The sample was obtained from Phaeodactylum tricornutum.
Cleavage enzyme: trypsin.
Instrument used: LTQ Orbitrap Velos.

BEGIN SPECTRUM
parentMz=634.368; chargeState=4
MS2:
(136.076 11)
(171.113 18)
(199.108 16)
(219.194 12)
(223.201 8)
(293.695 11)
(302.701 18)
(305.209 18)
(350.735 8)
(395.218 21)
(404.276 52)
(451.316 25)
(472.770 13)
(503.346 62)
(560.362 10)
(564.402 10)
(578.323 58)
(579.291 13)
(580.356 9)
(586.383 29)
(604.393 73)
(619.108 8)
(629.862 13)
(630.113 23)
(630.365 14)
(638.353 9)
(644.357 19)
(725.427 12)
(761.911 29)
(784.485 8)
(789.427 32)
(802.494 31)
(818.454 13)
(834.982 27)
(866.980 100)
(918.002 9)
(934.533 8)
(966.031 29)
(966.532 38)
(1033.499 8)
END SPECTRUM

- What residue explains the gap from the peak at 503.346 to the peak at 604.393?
  The match is threonine (T): gap 101.047, residue mass 101.048.

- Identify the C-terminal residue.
  That is arginine (R).

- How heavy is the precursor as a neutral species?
  M = (m/z − 1.00728) × 4 = 2533.443 Da.

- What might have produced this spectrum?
  [iTRAQ8plex]-VVTPTPLGK[iTRAQ8plex]DEPLGIM[Oxidation]SR - 99%

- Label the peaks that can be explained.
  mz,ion
579.291,y5
789.427,y7 +PL
395.218,y7^2
1033.499,y9 +DE
761.911,y11^2 +GK[iTRAQ8plex]
818.454,y12^2 +L
866.980,y13^2 +P
578.323,y13^3
966.031,y15^2 +PT
644.357,y15^3
404.276,b1 +[iTRAQ8plex]-V
503.346,b2 +V
604.393,b3 +T
802.494,b5 +PT
725.427,y7-64
834.982,y13-64^2
586.383,b3-18
784.485,b5-18
629.862,precursor-18^4
630.113,precursor-17^4
171.113,internal LG
199.108,internal TP
630.365,precursor-17^4 M+1
966.532,y15^2 M+1

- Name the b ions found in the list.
  b1, b2, b3 and b5.

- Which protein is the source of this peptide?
  Translation initiation factor IF-3 (PTTT1_LOCUS55343, A0A8J9X9N0), residues 31 to 48.

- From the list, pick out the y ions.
  y5, y7, y9, y11, y12, y13 and y15.